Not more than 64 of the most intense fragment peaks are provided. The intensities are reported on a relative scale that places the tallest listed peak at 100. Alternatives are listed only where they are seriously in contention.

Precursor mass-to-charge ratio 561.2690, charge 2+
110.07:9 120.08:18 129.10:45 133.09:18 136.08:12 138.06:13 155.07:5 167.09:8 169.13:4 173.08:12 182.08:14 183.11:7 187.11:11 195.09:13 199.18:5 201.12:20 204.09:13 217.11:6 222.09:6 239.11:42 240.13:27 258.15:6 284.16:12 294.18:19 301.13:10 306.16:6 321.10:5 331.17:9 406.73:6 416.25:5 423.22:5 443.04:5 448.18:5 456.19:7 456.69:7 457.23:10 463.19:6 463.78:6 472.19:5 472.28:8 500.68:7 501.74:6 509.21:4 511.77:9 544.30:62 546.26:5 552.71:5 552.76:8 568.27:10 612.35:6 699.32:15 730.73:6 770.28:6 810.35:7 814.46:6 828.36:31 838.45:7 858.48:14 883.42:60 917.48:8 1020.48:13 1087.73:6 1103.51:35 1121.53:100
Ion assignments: 294.18 = y2 +KF; 423.22 = y3 +E; 883.42 = y7; 1020.48 = y8 +H; 239.11 = b2 +TH; 568.27 = b5 +SEL; 699.32 = b6 +M; 828.36 = b7 +E; 501.74 = y8-H2O^2; 810.35 = b7-H2O; 1121.53 = precursor; 110.07 = Imm-H; 120.08 = Imm-F
Best match: THSELMEKF
Estimated probability: 99%
Competing matches: nothing close
Elemental formula: C49H76N12O16S | Mass error: +1.0 ppm | Cleavages seen: 5 of 8 | Protein: BCL-6 corepressor (BCOR, Q6W2J9) | Location: 1570-1578 | Species: Homo sapiens | Residues whose order the peaks leave open: S3-L5, K8-F9

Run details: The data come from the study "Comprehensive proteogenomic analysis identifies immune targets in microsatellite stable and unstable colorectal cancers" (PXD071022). Sampled organism(s): Homo sapiens. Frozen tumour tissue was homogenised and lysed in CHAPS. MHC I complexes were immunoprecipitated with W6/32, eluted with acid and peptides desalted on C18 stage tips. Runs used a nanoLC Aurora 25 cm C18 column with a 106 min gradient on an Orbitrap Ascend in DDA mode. Conditions of this sample: material: primary tumor tissue (colon); clinical group: colorectal adenocarcinoma; extract: HLA class I peptides (W6/32 immunoprecipitation). Digestion protocol: none (no protease). For these measurements the instrument was Orbitrap Ascend.